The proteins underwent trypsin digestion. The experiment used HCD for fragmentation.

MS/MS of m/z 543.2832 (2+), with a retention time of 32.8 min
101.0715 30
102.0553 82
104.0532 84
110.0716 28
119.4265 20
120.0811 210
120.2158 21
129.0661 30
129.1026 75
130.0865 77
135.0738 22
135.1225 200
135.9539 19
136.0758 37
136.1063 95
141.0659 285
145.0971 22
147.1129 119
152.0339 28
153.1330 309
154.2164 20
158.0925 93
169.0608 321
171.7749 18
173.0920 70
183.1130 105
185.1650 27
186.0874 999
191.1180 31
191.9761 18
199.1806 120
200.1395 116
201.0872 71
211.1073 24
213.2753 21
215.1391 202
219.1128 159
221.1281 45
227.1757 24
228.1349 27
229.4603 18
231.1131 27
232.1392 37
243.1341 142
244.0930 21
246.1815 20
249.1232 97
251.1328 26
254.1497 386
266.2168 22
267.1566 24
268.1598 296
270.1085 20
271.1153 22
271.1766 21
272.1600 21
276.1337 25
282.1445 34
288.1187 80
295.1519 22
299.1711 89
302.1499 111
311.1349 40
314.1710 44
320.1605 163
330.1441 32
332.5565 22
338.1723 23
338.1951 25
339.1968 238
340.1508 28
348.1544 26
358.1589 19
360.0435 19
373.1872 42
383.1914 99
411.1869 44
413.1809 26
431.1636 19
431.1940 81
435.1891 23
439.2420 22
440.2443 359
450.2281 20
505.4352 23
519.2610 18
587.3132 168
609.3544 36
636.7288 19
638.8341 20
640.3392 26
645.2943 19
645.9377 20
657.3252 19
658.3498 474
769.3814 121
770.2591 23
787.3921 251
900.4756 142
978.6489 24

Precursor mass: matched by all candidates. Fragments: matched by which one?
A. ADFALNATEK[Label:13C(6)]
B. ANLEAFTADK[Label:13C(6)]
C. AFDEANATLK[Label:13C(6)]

Best fit: B
b and y ions matched in the spectrum: 1 for A, 10 for B and 3 for C.

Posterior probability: 99%
Identified fragments:
  153.13 y(1)
  268.16 y(2)
  339.20 y(3)
  440.24 y(4)
  587.31 y(5)
  658.35 y(6)
  787.39 y(7)
  900.48 y(8)
  186.09 b(2)
  299.17 b(3)
  135.12 y(1)-18
  136.11 y(1)-17
  251.13 y(2)-17
  640.34 y(6)-18
  769.38 y(7)-18
  169.06 b(2)-17
  282.14 b(3)-17
  411.19 b(4)-17
  158.09 a(2)
  271.18 a(3)
  145.10 int TA-28
  173.09 int TA
  191.12 int AF-28
  200.14 int NL-28
  201.09 int EA
  215.14 int LE-28
  219.11 int AF
  221.13 int FT-28
  228.13 int NL
  231.11 int FT-18
  243.13 int LE
  249.12 int FT
  270.11 int TAD-18
  288.12 int TAD
  302.15 int AFT-18
  314.17 int LEA
  320.16 int AFT
  330.14 int EAF-18
  348.15 int EAF
  435.19 int FTAD
  102.06 imm. E
  120.08 imm. F